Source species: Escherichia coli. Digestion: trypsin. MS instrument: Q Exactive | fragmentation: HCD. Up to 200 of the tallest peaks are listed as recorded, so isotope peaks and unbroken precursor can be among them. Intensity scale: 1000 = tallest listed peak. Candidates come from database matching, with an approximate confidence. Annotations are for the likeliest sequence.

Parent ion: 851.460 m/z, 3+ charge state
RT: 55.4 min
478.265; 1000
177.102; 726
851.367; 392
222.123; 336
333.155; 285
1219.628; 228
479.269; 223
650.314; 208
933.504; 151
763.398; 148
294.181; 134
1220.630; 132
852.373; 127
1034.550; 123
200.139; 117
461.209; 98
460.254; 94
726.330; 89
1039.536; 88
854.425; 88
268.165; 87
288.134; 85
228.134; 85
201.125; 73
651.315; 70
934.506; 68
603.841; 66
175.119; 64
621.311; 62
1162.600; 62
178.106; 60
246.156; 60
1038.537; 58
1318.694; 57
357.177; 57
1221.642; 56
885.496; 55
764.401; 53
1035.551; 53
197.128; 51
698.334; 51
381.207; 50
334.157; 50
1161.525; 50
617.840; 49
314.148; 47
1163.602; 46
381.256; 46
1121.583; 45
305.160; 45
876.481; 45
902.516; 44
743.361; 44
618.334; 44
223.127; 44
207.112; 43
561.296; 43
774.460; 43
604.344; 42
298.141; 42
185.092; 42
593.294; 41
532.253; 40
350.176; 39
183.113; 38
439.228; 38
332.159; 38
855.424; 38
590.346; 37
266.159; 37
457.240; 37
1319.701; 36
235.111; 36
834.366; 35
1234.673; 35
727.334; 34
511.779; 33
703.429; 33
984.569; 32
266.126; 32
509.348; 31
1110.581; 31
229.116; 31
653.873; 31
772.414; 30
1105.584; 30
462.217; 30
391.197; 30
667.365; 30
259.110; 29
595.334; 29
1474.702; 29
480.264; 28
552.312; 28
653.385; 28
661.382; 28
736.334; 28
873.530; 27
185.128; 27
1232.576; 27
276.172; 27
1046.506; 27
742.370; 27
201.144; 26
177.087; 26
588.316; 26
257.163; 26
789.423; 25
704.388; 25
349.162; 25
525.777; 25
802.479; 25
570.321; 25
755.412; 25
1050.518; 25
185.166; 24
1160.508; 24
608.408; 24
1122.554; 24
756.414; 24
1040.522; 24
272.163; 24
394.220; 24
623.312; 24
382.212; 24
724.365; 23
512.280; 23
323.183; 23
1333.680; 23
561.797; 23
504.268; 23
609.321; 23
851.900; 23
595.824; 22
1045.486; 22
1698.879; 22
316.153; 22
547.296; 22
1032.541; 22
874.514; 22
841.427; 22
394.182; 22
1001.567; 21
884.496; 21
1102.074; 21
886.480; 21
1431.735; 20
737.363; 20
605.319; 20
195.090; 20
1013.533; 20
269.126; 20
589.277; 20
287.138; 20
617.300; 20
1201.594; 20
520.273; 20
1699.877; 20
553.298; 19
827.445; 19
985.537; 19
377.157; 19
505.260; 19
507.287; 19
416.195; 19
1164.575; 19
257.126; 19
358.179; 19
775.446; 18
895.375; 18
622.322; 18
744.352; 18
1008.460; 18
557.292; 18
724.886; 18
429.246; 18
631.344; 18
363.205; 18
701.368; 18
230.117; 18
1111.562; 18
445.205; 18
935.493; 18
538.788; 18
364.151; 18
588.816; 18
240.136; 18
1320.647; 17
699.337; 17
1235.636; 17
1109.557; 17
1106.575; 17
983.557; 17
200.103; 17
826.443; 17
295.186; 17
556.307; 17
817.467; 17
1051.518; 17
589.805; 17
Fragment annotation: 177.102 a1, 178.106 a1 M+1, 185.092 internal PS, 185.128 internal AL, 197.128 internal PV, 200.103 internal QA, 257.126 internal QQ, 266.126 internal AGH, 266.159 internal HK, 268.165 internal PVA, 276.172 y2-H2O, 294.181 y2, 295.186 y2 M+1, 305.160 a2, 314.148 internal PSF-H2O, 323.183 internal GHK, 332.159 internal PSF, 333.155 b2, 334.157 b2 M+1, 363.205 y3-H2O, 394.182 internal QAGH, 394.220 internal AGHK, 460.254 y4-H2O, 461.209 b3, 478.265 y4, 479.269 y4 M+1, 525.777 b9++, 532.253 b4, 553.298 y11++, 561.296 b10++, 561.797 b10++ M+1, 589.277 b5, 593.294 y5, 609.321 b11-NH3++, 617.840 b11++, 650.314 y6, 651.315 y6 M+1, 667.365 b12++, 698.334 a6, 699.337 a6 M+1, 726.330 b6, 727.334 b6 M+1, 763.398 y7, 764.401 y7 M+1, 854.425 b7, 855.424 b7 M+1, 876.481 y8, 886.480 b18-H2O++, 933.504 y9, 934.506 y9 M+1, 1032.541 b9-H2O, 1034.550 y10, 1035.551 y10 M+1, 1105.584 y11, 1121.583 b10, 1162.600 y12, 1163.602 y12 M+1, 1219.628 y13, 1220.630 y13 M+1, 1221.642 y13 M+2, 1234.673 b11, 1318.694 y14, 1319.701 y14 M+1
Peptide candidates: {"(+57.02)-FQQAGHKPVALVGGATGLIGDPSFK": "75%"}
Measured neutral mass: 2551.358 Da